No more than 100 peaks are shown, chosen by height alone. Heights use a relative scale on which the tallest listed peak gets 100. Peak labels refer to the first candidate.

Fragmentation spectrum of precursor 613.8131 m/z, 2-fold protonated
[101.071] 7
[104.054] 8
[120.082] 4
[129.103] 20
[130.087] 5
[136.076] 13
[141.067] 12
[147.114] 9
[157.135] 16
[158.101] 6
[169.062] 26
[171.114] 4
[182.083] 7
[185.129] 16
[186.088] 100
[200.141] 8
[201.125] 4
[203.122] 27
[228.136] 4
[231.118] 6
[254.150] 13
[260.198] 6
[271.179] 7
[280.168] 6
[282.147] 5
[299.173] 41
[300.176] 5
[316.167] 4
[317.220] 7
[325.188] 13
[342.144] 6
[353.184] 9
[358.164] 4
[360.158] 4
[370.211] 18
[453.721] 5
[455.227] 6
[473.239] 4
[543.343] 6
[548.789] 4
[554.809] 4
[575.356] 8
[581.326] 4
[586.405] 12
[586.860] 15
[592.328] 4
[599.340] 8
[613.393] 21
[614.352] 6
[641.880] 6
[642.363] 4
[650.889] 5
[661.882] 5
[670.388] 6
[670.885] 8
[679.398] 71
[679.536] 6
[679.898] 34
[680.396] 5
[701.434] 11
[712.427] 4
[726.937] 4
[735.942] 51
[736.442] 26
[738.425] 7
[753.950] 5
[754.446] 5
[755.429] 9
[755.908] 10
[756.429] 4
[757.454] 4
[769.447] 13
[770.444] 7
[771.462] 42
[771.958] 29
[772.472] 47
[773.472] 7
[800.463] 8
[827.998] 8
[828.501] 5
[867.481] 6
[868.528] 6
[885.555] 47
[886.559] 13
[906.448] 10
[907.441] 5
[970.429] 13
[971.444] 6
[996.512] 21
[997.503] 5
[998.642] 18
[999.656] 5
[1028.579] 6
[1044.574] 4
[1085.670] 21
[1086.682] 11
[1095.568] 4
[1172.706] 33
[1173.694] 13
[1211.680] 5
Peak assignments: 147.114: y_1, 260.198: y_2, 575.356: y_5, 738.425: y_6, 996.512: y_8, 1095.568: y_9, 231.118: b_2, 360.158: b_3, 129.103: y_1-H2O, 130.087: y_1-NH3, 342.144: b_3-H2O, 203.122: a_2, 104.054: immonium M, 120.082: immonium F, 136.076: immonium Y
Suggested sequence: MVEEYPFAIK
How sure: very likely
Mods: none; Calculated monoisotopic mass: 1225.6053 Da; Precursor mass error: +5.2 ppm; Share of listed intensity explained: 12%; Bond coverage: 7 of 9; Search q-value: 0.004; Measured neutral mass: 1225.612 Da

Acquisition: Species sampled: Desulfofundulus sp. TPOSR. Experimental condition: strain: TPOSR (DSM 110707); genome: GCF_011393055.1; material: cells; treatment: methanol (20 mM) as electron donor; time: mid-exponential phase. Enzymatic digestion was performed using trypsin. The fragmentation method was HCD, and the measurements were made on Orbitrap Exploris 480.